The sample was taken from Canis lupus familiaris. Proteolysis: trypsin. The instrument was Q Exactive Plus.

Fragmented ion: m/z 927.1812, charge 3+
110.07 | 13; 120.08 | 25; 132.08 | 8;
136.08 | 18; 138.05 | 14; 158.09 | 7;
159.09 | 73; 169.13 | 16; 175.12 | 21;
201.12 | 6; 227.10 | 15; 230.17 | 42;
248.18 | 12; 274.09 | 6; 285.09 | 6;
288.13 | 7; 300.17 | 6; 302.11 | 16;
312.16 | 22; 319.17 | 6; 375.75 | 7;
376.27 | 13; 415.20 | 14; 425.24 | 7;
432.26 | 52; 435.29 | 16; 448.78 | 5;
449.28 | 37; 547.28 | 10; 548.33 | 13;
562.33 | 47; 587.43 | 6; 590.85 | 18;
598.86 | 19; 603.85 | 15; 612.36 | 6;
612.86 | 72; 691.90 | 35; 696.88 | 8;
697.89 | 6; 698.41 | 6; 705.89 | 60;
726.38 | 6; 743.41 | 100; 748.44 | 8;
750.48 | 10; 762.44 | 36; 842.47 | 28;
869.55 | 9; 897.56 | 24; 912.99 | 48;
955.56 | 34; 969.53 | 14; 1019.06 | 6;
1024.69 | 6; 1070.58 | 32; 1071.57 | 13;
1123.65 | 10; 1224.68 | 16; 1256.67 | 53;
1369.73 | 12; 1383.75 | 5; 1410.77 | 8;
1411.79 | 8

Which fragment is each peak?
175.12 y1 +R, 319.17 y3 +SG, 432.26 y4 +L, 547.28 y5 +D, 743.41 y7 +PV, 842.47 y8 +V, 955.56 y9 +L, 1070.58 y10 +D, 1256.67 y11 +W, 1369.73 y12 +I, 587.43 b1 +[+229.1629]-K[+229.1629], 750.48 b2 +Y, 375.75 b2++, 897.56 b3 +F, 449.28 b3++, 1123.65 b5 +PE, 562.33 b5++, 612.86 b6++ +T, 1410.77 b7 +W, 705.89 b7++, 762.44 b8++ +I, 912.99 b10++ +WD, 969.53 b11++ +L, 1019.06 b12++ +V, 158.09 y1-NH3, 726.38 y7-NH3, 603.85 b6-H2O++, 696.88 b7-H2O++, 201.12 int LS, 227.10 int PE, 288.13 int TW, 300.17 int WI, 302.11 int WD, 312.16 int PVD, 415.20 int IWD, 425.24 int DLVP, 120.08 immonium F, 136.08 immonium Y, 159.09 immonium W, 230.17 whole tag

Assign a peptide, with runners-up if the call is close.
[+229.1629]-K[+229.1629]YFPETWIWDLVPVDLSGR (confidence 99%)

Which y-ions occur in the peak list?
y1, y3, y4, y5, y7, y8, y9, y10, y11 and y12.

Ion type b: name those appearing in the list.
b1, b2, b3, b5, b6, b7, b8, b10, b11 and b12.

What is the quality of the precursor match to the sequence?
That is an error of +2.4 ppm, since the calculated m/z is 927.1790.

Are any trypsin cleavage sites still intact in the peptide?
missed=1; after K1.